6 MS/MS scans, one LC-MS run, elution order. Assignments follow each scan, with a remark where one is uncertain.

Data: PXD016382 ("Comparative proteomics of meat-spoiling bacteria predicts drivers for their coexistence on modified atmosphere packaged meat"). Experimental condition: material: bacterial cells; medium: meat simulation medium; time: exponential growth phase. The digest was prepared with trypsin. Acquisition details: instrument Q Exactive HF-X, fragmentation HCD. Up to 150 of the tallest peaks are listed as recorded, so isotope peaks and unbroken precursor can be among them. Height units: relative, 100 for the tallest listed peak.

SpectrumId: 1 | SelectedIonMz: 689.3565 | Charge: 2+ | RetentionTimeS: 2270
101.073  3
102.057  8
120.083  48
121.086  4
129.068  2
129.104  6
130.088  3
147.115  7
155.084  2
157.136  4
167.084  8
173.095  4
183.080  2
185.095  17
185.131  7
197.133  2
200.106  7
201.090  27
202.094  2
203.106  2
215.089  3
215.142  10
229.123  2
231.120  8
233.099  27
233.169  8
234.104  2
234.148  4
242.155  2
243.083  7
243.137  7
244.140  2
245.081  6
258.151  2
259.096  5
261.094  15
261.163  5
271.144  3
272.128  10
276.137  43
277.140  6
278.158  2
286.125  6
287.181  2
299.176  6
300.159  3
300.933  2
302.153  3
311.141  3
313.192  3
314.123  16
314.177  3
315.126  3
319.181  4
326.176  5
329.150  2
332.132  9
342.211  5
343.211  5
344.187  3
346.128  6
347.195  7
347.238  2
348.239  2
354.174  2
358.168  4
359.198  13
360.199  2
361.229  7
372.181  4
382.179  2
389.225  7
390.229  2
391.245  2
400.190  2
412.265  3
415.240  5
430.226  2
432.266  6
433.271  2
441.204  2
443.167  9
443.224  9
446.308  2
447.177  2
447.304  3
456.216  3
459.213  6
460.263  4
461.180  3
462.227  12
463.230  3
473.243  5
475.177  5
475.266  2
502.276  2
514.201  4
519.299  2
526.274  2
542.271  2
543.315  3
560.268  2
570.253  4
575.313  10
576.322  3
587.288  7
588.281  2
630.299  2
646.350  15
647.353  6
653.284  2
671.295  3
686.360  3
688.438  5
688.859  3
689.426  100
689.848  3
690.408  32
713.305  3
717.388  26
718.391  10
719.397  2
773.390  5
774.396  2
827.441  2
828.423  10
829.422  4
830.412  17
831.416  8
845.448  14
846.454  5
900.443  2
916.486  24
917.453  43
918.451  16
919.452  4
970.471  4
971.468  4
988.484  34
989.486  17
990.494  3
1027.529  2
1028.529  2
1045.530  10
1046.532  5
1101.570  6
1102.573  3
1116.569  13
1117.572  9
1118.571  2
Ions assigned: 147.115 [y1+ +K], 359.198 [y3+ +PD], 473.243 [y4+ +N], 587.288 [y5+ +N], 686.360 [y6+ +V], 773.390 [y7+ +S], 830.412 [y8+ +G], 917.453 [y9+ +S], 988.484 [y10+ +A], 1101.570 [y11+ +L], 129.068 [b2+ +GA], 276.137 [b3+ +F], 389.225 [b4+ +L], 460.263 [b5+ +A], 129.104 [y1-H2O+], 130.088 [y1-NH3+], 456.216 [y4-NH3+], 970.471 [y10-H2O+], 101.073 [a2+], 361.229 [a4+], 432.266 [a5+], 688.859 [precursor++], 120.083 [Imm-F], 121.086 [Imm-F 13C], 277.140 [b3+ 13C], 360.199 [y3+ 13C], 390.229 [b4+ 13C], 433.271 [a5+ 13C], 774.396 [y7+ 13C], 831.416 [y8+ 13C], 918.451 [y9+ 13C], 919.452 [y9+ 13C2], 971.468 [y10-H2O+ 13C], 989.486 [y10+ 13C], 990.494 [y10+ 13C2], 1102.573 [y11+ 13C]
Sequences that fit: {"GAFLASGSVNNPDK via the M+1 peak": 0.99}
PTMs: none
Calculated mass: 1375.6732 Da
Stretches of unproven order: G1-A2, P12-D13

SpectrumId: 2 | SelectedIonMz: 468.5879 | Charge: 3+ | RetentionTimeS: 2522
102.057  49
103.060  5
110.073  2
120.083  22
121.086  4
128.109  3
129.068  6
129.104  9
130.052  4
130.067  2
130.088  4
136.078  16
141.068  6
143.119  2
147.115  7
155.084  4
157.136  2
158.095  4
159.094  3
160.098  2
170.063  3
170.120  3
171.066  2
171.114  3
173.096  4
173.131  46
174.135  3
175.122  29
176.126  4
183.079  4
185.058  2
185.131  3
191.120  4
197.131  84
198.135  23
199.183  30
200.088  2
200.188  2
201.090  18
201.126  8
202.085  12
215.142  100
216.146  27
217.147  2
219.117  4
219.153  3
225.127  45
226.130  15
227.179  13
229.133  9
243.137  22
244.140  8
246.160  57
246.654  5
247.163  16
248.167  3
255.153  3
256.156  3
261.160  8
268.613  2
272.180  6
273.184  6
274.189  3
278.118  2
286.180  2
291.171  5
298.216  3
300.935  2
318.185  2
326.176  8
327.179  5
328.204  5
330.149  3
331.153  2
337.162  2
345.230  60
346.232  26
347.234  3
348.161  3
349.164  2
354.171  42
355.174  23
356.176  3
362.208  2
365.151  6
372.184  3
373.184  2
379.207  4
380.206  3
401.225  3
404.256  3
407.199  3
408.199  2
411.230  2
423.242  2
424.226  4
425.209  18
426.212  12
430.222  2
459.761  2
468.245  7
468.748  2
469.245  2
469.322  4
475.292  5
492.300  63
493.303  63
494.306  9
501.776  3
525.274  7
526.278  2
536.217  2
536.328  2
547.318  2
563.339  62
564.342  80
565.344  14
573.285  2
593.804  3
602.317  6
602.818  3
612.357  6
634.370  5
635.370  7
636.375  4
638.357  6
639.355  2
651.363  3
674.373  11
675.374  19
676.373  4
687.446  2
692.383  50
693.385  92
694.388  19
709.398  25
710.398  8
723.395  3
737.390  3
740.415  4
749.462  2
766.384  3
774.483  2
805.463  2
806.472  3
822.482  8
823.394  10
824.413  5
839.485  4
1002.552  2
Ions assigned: 147.115 [y1+ +K], 291.171 [y3+ +GS], 404.256 [y4+ +I], 475.292 [y5+ +A], 612.357 [y6+ +H], 740.415 [y7+ +Q], 839.485 [y8+ +V], 1002.552 [y9+ +Y], 501.776 [y9++], 602.317 [y11++ +SN], 201.126 [b2+ +SI], 129.104 [y1-H2O+], 130.088 [y1-NH3+], 723.395 [y7-NH3+], 593.804 [y11-NH3++], 173.131 [a2+], 110.073 [Imm-H], 136.078 [Imm-Y], 174.135 [a2+ 13C], 602.818 [y11++ 13C]
Sequences that fit: {"SISNYVQHAIGSK": 0.90}
PTMs: none
Calculated mass: 1402.7205 Da
Stretches of unproven order: S1-I2, S3-N4, G11-S12

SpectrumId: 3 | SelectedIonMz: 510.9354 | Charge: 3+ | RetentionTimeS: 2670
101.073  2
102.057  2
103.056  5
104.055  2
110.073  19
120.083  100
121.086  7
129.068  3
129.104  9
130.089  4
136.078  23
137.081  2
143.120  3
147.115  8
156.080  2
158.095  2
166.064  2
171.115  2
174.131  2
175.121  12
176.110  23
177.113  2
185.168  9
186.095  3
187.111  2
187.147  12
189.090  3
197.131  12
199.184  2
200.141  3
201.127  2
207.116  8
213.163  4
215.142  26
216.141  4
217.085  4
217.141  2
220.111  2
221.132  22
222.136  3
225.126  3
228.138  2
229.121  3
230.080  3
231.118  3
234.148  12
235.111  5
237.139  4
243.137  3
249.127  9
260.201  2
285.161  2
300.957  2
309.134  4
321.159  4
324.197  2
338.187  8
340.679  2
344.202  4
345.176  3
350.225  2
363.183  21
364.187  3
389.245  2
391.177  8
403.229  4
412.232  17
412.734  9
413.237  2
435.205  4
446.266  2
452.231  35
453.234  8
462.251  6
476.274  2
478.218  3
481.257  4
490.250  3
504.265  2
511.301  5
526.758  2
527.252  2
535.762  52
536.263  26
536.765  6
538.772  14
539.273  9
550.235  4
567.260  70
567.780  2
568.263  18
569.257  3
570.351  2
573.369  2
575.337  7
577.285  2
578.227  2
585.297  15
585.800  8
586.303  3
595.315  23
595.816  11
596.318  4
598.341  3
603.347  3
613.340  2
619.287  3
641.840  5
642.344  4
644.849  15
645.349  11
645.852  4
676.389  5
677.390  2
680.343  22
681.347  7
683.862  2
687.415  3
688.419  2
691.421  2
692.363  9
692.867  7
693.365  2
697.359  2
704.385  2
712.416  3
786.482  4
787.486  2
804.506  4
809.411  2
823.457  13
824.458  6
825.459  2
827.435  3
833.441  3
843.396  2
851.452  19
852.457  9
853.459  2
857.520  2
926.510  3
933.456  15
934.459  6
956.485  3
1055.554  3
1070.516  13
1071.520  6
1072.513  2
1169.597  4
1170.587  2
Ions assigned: 175.121 [y1+ +R], 338.187 [y2+ +Y], 452.231 [y3+ +N], 567.260 [y4+ +D], 680.343 [y5+ +I], 340.679 [y5++], 933.456 [y8+ +N(-17.03)GV], 1070.516 [y9+ +H], 535.762 [y9++], 585.297 [y10++ +V], 641.840 [y11++ +I], 692.363 [y12++ +T], 249.127 [b2+ +FT], 598.341 [b5+ +IVH], 851.452 [b8+ +N(-17.03)GV], 158.095 [y1-NH3+], 321.159 [y2-NH3+], 435.205 [y3-NH3+], 550.235 [y4-NH3+], 526.758 [y9-H2O++], 527.252 [y9-NH3++], 231.118 [b2-H2O+], 344.202 [b3-H2O+], 833.441 [b8-H2O+], 221.132 [a2+], 570.351 [a5+], 823.457 [a8+], 185.168 [internal-IV-CO], 187.147 [internal-TI-CO], 197.131 [internal-TI-H2O], 201.127 [internal-ID-CO], 213.163 [internal-IV], 215.142 [internal-TI], 229.121 [internal-ID], 230.080 [internal-DN], 237.139 [internal-VH], 350.225 [internal-IVH], 391.177 [internal-VHN(-17.03)G], 110.073 [Imm-H], 120.083 [Imm-F], 136.078 [Imm-Y], 121.086 [Imm-F 13C], 137.081 [Imm-Y 13C], 222.136 [a2+ 13C], 453.234 [y3+ 13C], 536.263 [y9++ 13C], 536.765 [y9++ 13C2], 568.263 [y4+ 13C], 585.800 [y10++ 13C], 586.303 [y10++ 13C2], 642.344 [y11++ 13C], 681.347 [y5+ 13C], 692.867 [y12++ 13C], 693.365 [y12++ 13C2], 824.458 [a8+ 13C], 825.459 [a8+ 13C2], 852.457 [b8+ 13C], 853.459 [b8+ 13C2], 934.459 [y8+ 13C], 1071.520 [y9+ 13C]
Sequences that fit: {"FTIVHN(-17.03)GVIDNYR": 0.70}

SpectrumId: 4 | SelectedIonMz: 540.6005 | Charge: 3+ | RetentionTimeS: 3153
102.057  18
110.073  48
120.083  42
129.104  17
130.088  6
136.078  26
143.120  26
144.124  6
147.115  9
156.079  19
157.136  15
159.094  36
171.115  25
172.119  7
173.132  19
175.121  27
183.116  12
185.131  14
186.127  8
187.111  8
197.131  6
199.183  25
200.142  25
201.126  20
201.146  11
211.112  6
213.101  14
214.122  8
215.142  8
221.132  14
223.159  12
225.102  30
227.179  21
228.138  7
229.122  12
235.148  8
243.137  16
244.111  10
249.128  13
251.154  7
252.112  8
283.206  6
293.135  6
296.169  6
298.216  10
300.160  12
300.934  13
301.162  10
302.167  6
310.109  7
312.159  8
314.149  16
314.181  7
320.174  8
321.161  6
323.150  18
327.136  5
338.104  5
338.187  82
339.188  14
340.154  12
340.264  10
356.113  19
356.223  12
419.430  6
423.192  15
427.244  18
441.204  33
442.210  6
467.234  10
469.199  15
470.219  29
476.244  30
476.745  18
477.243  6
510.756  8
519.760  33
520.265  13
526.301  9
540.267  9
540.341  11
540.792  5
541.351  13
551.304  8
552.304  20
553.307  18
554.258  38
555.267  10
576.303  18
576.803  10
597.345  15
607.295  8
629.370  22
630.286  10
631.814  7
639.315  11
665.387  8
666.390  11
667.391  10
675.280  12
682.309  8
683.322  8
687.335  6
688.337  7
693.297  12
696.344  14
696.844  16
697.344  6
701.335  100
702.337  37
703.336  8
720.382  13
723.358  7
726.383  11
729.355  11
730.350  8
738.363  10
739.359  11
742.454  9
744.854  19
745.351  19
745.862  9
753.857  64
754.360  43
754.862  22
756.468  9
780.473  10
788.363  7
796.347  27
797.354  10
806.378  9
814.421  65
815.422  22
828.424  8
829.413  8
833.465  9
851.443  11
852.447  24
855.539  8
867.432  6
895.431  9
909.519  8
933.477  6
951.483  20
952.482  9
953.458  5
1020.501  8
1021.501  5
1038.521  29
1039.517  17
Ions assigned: 175.121 [y1+ +R], 338.187 [y2+ +Y], 467.234 [y3+ +E], 701.335 [y5+ +FS], 814.421 [y6+ +I], 951.483 [y7+ +H], 476.244 [y7++], 1038.521 [y8+ +S], 519.760 [y8++], 576.303 [y9++ +I], 696.344 [y11++ +E(-18.01)E], 753.857 [y12++ +D], 229.122 [b2+ +ID], 340.154 [b3+ +E(-18.01)], 469.199 [b4+ +E], 806.378 [b7+ +ISH], 320.174 [y2-H2O+], 321.161 [y2-NH3+], 683.322 [y5-H2O+], 933.477 [y7-H2O+], 1020.501 [y8-H2O+], 510.756 [y8-H2O++], 631.814 [y10-H2O++], 687.335 [y11-H2O++], 744.854 [y12-H2O++], 745.351 [y12-NH3++], 211.112 [b2-H2O+], 788.363 [b7-H2O+], 201.126 [a2+], 312.159 [a3+], 441.204 [a4+], 215.142 [internal-EI-CO], 223.159 [internal-HI-CO], 225.102 [internal-SH], 243.137 [internal-EI], 251.154 [internal-HI], 338.104 [internal-DE(-18.01)E-H2O], 356.113 [internal-DE(-18.01)E], 477.243 [internal-IFSE], 102.057 [Imm-E], 110.073 [Imm-H], 120.083 [Imm-F], 136.078 [Imm-Y], 339.188 [y2+ 13C], 442.210 [a4+ 13C], 476.745 [y7++ 13C], 520.265 [y8++ 13C], 576.803 [y9++ 13C], 696.844 [y11++ 13C], 697.344 [y11++ 13C2], 702.337 [y5+ 13C], 703.336 [y5+ 13C2], 754.360 [y12++ 13C], 754.862 [y12++ 13C2], 815.422 [y6+ 13C], 952.482 [y7+ 13C], 1021.501 [y8-H2O+ 13C], 1039.517 [y8+ 13C]
Sequences that fit: {"IDE(-18.01)EISHIFSEYR": 0.65, "IDEE(-18.01)ISHIFSEYR": 0.25}

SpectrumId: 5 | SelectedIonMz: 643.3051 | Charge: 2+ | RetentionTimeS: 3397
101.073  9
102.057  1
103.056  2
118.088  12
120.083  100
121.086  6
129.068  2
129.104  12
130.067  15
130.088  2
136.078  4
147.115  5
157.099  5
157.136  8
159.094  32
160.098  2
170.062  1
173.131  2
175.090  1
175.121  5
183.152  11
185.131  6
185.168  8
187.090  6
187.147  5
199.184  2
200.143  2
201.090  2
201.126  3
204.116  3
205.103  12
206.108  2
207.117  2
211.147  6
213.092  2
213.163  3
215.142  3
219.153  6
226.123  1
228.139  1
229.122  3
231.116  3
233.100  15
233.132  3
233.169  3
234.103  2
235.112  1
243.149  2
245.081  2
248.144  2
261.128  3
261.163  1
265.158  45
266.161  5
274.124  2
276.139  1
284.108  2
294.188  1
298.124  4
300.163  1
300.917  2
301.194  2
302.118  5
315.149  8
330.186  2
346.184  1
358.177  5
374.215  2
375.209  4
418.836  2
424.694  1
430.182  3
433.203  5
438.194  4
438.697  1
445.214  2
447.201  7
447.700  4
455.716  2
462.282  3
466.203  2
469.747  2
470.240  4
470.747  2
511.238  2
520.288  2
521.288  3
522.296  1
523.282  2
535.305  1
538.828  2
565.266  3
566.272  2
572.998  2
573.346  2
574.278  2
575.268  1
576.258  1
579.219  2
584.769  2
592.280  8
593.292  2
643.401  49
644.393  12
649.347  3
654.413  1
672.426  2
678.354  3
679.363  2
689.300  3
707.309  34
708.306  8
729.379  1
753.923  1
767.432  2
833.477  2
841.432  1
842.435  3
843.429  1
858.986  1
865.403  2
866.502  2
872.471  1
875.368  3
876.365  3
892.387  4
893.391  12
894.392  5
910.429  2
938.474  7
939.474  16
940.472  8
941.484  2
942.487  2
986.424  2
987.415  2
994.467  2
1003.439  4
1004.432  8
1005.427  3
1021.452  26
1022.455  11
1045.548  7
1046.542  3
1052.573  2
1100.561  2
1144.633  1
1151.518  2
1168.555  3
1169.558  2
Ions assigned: 118.088 [y1+ +V], 265.158 [y2+ +F], 243.149 [b2+ +KN], 358.177 [b3+ +D], 445.214 [b4+ +S], 592.280 [b5+ +F], 707.309 [b6+ +D], 893.391 [b7+ +W], 447.201 [b7++], 1021.452 [b8+ +Q], 584.769 [b9++ +F], 375.209 [y3-H2O+], 910.429 [y7-H2O+], 226.123 [b2-NH3+], 689.300 [b6-H2O+], 438.194 [b7-H2O++], 1003.439 [b8-H2O+], 1004.432 [b8-NH3+], 207.117 [internal-SF-CO], 235.112 [internal-SF], 248.144 [internal-QF-CO], 274.124 [internal-DW-CO], 276.139 [internal-QF], 302.118 [internal-DW], 315.149 [internal-WQ], 101.073 [Imm-Q], 120.083 [Imm-F], 159.094 [Imm-W], 121.086 [Imm-F 13C], 160.098 [Imm-W 13C], 266.161 [y2+ 13C], 438.697 [b7-H2O++ 13C], 447.700 [b7++ 13C], 708.306 [b6+ 13C], 894.392 [b7+ 13C], 1005.427 [b8-NH3+ 13C], 1022.455 [b8+ 13C]
Sequences that fit: {"KNDSFDWQFV": 0.99}
PTMs: none
Calculated mass: 1284.5775 Da
Stretches of unproven order: K1-N2

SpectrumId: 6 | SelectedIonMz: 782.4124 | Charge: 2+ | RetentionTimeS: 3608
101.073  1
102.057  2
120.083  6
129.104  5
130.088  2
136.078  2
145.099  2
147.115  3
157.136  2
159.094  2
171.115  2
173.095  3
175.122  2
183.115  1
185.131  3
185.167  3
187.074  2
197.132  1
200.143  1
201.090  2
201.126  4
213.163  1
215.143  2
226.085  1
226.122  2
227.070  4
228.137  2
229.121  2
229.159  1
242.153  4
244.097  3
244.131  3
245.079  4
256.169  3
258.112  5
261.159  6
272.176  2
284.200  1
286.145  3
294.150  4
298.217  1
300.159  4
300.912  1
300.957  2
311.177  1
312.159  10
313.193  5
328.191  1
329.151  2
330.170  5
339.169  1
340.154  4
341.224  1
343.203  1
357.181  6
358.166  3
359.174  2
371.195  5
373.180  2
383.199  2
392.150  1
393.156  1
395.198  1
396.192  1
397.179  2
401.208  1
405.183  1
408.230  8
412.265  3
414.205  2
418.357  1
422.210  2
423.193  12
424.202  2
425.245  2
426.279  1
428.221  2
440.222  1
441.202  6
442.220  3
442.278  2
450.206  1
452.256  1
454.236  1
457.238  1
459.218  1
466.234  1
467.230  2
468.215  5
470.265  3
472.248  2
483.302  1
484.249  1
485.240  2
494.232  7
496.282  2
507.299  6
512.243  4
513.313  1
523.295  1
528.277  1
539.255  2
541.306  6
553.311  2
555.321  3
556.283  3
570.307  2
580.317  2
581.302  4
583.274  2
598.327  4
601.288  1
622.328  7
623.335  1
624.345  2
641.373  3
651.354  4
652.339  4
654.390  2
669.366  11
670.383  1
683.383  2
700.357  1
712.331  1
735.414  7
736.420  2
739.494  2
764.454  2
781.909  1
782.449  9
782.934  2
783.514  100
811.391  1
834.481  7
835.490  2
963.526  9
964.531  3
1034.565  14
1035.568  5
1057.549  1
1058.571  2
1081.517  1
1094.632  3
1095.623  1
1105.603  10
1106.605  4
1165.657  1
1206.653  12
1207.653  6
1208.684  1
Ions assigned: 147.115 [y1+ +K], 261.159 [y2+ +N], 408.230 [y3+ +F], 507.299 [y4+ +V], 622.328 [y5+ +D], 735.414 [y6+ +I], 834.481 [y7+ +V], 963.526 [y8+ +E], 1034.565 [y9+ +A], 1105.603 [y10+ +A], 553.311 [y10++], 1206.653 [y11+ +T], 245.079 [b2+ +EN(+0.98)], 358.166 [b3+ +L], 459.218 [b4+ +T], 601.288 [b6+ +AA], 129.104 [y1-H2O+], 130.088 [y1-NH3+], 244.131 [y2-NH3+], 227.070 [b2-H2O+], 340.154 [b3-H2O+], 441.202 [b4-H2O+], 512.243 [b5-H2O+], 583.274 [b6-H2O+], 712.331 [b7-H2O+], 811.391 [b8-H2O+], 102.057 [a1+], 330.170 [a3+], 300.159 [internal-AEV], 328.191 [internal-VID], 371.195 [internal-AAEV], 373.180 [internal-TAAE], 401.208 [internal-N(+0.98)LTA], 457.238 [internal-EVID], 120.083 [Imm-F], 623.335 [y5+ 13C], 736.420 [y6+ 13C], 835.490 [y7+ 13C], 964.531 [y8+ 13C], 1035.568 [y9+ 13C], 1106.605 [y10+ 13C], 1207.653 [y11+ 13C]
Sequences that fit: {"EN(+0.98)LTAAEVIDVFNK": 0.98}
PTMs: deamidation on N2
Calculated mass: 1562.7828 Da
Stretches of unproven order: E1-N2